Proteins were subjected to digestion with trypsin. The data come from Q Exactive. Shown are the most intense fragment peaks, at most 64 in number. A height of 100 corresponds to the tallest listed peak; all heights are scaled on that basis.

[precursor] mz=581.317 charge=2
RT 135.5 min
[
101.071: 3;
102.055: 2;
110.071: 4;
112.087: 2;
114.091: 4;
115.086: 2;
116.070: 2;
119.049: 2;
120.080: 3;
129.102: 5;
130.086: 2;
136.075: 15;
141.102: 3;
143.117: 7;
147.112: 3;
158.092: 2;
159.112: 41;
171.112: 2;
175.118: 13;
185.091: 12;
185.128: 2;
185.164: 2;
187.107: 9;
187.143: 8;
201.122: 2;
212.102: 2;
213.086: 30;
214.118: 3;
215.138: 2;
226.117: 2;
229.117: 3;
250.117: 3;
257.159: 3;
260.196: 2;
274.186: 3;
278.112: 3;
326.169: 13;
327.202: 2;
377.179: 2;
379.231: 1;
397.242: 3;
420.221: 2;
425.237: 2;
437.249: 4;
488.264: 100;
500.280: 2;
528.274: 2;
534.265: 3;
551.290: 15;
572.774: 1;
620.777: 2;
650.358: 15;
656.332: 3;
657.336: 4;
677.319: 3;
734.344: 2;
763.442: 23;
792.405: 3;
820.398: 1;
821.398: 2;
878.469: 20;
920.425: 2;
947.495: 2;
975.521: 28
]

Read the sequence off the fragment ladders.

The precursor, m/z 581.317 with charge state 2+, has neutral mass 1160.619 Da.

Reading from the C-terminal end, the y series starts at water plus a proton (19.018):
y1 175.118: +156.100 = R
y2 274.186: +99.068 = V
y3 437.249: +163.063 = Y
y4 551.290: +114.041 = N
y5 650.358: +99.068 = V
y6 763.442: +113.084 = L/I
y7 878.469: +115.027 = D
y8 975.521: +97.052 = P
Going from the last y ion to the whole peptide (MH+): 186.11 = possibly S + V

Together the steps give [gap 186.11]PDLVNYVR, with each open stretch written as its mass. L is written for L/I.

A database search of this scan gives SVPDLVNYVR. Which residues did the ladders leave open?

SV accounts for the 186.11 gap (calc. 186.100).
The peptide's calculated mass is 1160.619 Da.

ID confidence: firm
Peak labels:
  112.087 Imm-R-NH3
  136.075 Imm-Y
  158.092 y1-NH3
  159.112 a2
  175.118 y1
  185.091 int. PD-CO
  187.107 b2
  201.122 int. DL-CO
  213.086 int. PD
  214.118 int. VN
  229.117 int. DL
  250.117 int. NY-CO
  257.159 y2-NH3
  274.186 y2
  278.112 int. NY
  326.169 int. PDL
  327.202 int. LVN
  377.179 int. VNY
  420.221 y3-NH3
  425.237 int. VPDL
  437.249 y3
  488.264 y8^2+
  534.265 y4-NH3
  551.290 y4
  650.358 y5
  763.442 y6
  878.469 y7
  975.521 y8